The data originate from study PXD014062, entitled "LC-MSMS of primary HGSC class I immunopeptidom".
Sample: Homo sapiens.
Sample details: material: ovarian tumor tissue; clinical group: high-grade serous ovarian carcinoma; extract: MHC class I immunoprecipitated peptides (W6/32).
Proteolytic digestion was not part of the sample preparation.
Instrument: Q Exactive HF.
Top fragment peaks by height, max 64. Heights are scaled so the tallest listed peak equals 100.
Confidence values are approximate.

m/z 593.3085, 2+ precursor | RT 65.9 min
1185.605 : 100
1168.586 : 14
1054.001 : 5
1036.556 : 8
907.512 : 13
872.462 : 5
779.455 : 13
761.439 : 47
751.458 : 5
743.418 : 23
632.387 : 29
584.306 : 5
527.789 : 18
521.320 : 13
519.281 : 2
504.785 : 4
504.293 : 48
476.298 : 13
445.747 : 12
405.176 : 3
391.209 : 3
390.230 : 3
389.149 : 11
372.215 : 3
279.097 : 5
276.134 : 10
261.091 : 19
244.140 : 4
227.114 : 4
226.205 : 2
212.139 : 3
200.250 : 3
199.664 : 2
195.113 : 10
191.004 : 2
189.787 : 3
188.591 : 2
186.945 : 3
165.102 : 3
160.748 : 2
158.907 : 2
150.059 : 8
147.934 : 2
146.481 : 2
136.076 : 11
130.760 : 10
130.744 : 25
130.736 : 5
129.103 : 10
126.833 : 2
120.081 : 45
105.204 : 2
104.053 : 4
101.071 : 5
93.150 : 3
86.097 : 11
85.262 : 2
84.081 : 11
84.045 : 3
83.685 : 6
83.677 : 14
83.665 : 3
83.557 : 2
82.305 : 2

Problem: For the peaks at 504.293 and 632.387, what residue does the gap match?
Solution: The spacing of 128.094 matches lysine (K), whose residue mass is 128.095.

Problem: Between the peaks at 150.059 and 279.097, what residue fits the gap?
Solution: The two peaks differ by 129.038; this matches glutamate (E), residue mass 129.043.

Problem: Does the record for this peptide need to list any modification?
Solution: No, none.

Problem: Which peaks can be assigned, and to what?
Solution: precursor 1185.605 | b4 504.293 | b6-H2O 761.439 | imm. F 120.081 | b5 632.387 | y2-H2O 261.091 | a4 476.298 | b6 779.455 | b7 907.512 | b7-NH3^2 445.747 | imm. L/I 86.097 | imm. K-NH3 84.081 | y3-H2O 389.149 | FQ internal 276.134 | y1 150.059 | b8 1036.556 | y2 279.097 | a6 751.458 | precursor-H2O^2 584.306 | imm. Q 101.071 | b2-NH3 227.114 | b2 244.140 | imm. M 104.053 | FQE internal 405.176 | b3 391.209 | imm. E-H2O 84.045 | b6^2 390.230

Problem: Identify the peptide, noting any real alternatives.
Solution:
1) SRFIKFQEM [confident]

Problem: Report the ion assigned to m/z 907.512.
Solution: The peak at m/z 907.512 is the ion b7, which here means the first 7 residues (SRFIKFQ), charge 1+.

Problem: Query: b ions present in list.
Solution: b2, b3, b4, b5, b6, b7 and b8.

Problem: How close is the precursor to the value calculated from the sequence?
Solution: Error in ppm: +1.0 (calculated m/z 593.3079).